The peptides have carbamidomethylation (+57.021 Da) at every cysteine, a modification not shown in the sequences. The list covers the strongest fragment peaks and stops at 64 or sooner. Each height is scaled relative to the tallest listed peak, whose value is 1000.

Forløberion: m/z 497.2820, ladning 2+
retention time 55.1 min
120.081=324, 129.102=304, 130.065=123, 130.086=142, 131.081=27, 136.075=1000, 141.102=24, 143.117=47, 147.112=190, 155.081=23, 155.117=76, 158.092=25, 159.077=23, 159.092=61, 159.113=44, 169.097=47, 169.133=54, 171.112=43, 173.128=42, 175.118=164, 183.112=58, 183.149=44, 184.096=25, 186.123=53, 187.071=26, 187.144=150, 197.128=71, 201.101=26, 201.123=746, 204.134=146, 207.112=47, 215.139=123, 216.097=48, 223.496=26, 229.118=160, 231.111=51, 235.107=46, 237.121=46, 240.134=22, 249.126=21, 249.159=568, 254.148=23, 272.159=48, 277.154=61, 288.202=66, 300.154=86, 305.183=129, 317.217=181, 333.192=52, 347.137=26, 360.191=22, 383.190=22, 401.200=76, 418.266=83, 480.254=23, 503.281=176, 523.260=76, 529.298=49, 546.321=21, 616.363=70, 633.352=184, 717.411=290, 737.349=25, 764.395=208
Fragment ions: 147.11 [y_1 +K] | 204.13 [y_2 +G] | 317.22 [y_3 +L] | 503.28 [y_5 +GE] | 616.36 [y_6 +I] | 717.41 [y_7 +T] | 277.15 [b_2 +YI] | 129.10 [y_1-H2O] | 130.09 [y_1-NH3] | 186.12 [y_2-H2O] | 360.19 [b_3-H2O] | 249.16 [a_2] | 254.15 [internal TIG-H2O] | 272.16 [internal TIG] | 300.15 [internal IGE] | 401.20 [internal TIGE] | 136.08 [imm Y]
Peptide matches:
1. YITIGELGK	almost certain
Monoisotopic mass: 992.5542 Da
Precursor mass error: -4.8 ppm
Explained intensity: 47%
Backbone bonds with an ion: 6 of 8
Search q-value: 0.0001
Protein match: Pseudouridylate synthase TRUB1 (Trub1, Q8C0D0)
Organism: Mus musculus
Order taken from the database: Y1-I2, G5-E6

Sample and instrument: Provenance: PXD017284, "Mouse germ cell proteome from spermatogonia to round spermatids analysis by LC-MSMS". The biological material was derived from Mus musculus. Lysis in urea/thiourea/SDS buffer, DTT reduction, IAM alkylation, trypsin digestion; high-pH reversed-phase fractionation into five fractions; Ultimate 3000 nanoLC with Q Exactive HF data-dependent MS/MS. Sample details: material: male germ cells; fraction: fraction 3. For digestion, trypsin was used. Acquisition details: instrument Q Exactive HF, fragmentation HCD.